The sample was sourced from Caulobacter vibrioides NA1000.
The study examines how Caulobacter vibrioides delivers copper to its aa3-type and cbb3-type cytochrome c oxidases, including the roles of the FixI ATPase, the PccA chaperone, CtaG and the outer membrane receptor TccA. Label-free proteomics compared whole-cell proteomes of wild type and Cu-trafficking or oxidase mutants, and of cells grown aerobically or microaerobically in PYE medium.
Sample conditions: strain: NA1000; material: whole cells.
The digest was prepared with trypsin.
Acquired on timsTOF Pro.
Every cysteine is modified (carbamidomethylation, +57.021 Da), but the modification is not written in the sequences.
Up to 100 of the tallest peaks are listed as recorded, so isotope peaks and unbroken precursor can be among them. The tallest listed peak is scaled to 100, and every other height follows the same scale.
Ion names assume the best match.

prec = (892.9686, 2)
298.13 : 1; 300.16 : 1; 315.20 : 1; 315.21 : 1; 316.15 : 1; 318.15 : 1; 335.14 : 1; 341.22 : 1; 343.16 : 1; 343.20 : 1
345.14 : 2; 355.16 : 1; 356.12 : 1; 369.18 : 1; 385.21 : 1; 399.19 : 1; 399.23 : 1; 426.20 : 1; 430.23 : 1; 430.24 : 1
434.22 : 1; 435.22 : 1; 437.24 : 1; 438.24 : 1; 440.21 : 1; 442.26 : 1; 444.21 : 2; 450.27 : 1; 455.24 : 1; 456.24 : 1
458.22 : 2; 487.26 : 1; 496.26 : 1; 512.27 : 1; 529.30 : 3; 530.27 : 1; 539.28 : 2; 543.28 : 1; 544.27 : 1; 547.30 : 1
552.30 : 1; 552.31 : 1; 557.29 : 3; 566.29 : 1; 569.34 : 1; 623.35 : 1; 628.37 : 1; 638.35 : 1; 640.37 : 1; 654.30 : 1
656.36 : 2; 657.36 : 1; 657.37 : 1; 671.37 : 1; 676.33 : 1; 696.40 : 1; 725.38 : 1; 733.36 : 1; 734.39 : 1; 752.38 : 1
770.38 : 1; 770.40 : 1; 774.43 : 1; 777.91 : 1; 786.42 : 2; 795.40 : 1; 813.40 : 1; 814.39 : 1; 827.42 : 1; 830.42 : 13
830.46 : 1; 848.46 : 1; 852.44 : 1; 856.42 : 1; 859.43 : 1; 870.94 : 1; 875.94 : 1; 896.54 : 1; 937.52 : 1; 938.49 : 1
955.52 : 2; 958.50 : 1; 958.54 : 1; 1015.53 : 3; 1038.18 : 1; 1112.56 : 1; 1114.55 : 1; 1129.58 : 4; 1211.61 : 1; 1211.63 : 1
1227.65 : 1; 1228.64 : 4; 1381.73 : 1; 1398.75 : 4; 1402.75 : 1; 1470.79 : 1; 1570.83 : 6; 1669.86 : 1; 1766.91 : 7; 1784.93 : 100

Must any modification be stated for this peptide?
No modifications to list.

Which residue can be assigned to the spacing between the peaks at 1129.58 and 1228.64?
The two peaks differ by 99.06; this matches valine (V), residue mass 99.07.

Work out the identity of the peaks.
[(1784.93, "precursor"), (830.42, "y7"), (1570.83, "y15"), (1129.58, "y10"), (1228.64, "y11"), (1398.75, "y13"), (1015.53, "y9"), (529.30, "a6"), (557.29, "b6"), (955.52, "b10"), (444.21, "b5"), (656.36, "b7"), (539.28, "b6-H2O"), (345.14, "int(DTAG)"), (770.40, "b8"), (426.20, "b5-H2O"), (369.18, "b4-H2O"), (547.30, "y4"), (827.42, "b9"), (628.37, "a7"), (671.37, "y12^2"), (938.49, "b10-NH3"), (638.35, "b7-H2O"), (343.20, "int(TAGI)"), (434.22, "y3"), (1211.61, "y11-NH3"), (657.37, "b7+i"), (1112.56, "y10-NH3"), (733.36, "y6"), (1381.73, "y13-NH3"), (300.16, "int(NGK)"), (341.22, "int(AGIV)"), (316.15, "b3"), (937.52, "b10-H2O"), (530.27, "y4-NH3")]

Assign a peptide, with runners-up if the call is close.
VDTAGIVNGKPGEIVCR 99%

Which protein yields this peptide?
TonB-dependent outer membrane receptor ChvT (chvT, A0A0H3CCA6), residues 544 to 560.

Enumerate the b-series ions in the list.
b3, b5, b6, b7, b8, b9 and b10.